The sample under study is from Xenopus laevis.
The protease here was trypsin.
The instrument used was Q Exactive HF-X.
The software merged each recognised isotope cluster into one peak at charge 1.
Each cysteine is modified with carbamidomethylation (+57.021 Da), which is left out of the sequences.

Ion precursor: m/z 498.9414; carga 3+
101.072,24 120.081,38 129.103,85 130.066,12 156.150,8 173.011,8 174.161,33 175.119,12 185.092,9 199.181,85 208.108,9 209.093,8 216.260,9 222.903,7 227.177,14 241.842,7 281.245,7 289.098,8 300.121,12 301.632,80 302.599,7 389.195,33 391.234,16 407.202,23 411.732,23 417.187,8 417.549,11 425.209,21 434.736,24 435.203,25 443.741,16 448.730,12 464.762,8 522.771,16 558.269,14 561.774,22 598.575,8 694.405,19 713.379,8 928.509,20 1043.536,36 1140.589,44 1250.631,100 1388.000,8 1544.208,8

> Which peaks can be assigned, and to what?
101.072: Imm-Q; 120.081: Imm-F; 129.103: y1-H2O; 199.181: a2; 227.177: b2; 300.121: internal PDS; 391.234: y3; 464.762: y7++; 694.405: y5; 928.509: y7; 1043.536: y8; 1140.589: y9; 1250.631: y10-H2O

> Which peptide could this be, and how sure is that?
LIQPDSFFRPFK
Estimated confidence: 0.99

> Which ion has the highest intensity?
m/z 1250.631 represents y10-H2O, namely the last 10 residues (QPDSFFRPFK), charge 1+ after loss of water.

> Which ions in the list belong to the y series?
y3, y5, y7, y8 and y9.

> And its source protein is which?
Fibrinogen beta chain (fgb.S, A0A974DT53), residues 262 to 273 (not unique: other genes encoding it, 2).

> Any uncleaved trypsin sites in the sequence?
No site was missed.